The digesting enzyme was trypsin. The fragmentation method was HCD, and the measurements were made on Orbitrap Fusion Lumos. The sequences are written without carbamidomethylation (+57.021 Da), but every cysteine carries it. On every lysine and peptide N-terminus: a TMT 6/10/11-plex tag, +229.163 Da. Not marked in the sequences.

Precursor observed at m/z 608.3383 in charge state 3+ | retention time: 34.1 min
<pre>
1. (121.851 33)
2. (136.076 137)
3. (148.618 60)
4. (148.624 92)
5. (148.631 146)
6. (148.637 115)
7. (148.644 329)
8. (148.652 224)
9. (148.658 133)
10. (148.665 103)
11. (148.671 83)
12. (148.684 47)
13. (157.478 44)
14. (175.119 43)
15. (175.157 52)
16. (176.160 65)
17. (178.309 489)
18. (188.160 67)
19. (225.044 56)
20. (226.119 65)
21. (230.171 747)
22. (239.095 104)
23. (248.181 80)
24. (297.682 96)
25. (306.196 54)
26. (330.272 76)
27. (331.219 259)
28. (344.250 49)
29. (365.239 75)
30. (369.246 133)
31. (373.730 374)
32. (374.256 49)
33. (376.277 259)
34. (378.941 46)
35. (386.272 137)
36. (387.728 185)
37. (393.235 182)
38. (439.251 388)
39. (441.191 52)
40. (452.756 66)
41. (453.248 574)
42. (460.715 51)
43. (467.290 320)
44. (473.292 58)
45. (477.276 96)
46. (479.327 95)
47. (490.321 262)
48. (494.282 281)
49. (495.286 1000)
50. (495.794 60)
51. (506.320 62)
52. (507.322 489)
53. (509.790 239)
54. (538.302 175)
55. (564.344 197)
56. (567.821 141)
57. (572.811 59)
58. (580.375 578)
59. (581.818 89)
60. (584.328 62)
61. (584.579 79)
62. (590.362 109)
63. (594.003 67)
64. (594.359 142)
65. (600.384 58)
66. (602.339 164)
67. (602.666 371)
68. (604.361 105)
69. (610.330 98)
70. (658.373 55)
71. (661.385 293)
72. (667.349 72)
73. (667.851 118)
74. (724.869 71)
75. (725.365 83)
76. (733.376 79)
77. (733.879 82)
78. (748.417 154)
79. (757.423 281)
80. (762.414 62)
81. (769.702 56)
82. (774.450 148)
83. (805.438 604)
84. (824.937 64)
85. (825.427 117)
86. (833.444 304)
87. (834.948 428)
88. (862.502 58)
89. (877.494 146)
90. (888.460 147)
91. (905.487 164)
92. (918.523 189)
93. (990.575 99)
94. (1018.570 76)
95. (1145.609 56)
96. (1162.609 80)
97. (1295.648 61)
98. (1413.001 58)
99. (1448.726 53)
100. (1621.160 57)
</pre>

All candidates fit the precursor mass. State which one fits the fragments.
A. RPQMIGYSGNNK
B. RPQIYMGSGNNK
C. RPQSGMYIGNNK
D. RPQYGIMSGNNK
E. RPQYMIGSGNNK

Option E. b and y ions matched to peaks: 12 for A, 15 for B, 10 for C, 14 for D and 19 for E.

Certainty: 0.99
Peak labels:
* 376.277 = y1+
* 490.321 = y2+
* 604.361 = y3+
* 661.385 = y4+
* 748.417 = y5+
* 805.438 = y6+
* 918.523 = y7+
* 386.272 = b1+
* 306.196 = b3++
* 774.450 = b4+
* 387.728 = b4++
* 905.487 = b5+
* 453.248 = b5++
* 1018.570 = b6+
* 509.790 = b6++
* 538.302 = b7++
* 581.818 = b8++
* 610.330 = b9++
* 667.349 = b10++
* 473.292 = y2-NH3+
* 594.359 = b3-NH3+
* 297.682 = b3-NH3++
* 757.423 = b4-NH3+
* 888.460 = b5-NH3+
* 1145.609 = b8-NH3+
* 572.811 = b8-H2O++
* 877.494 = a5+
* 990.575 = a6+
* 602.339 = prec-H2O+++
* 602.666 = prec-NH3+++
* 136.076 = imm(Y)
* 230.171 = tag ion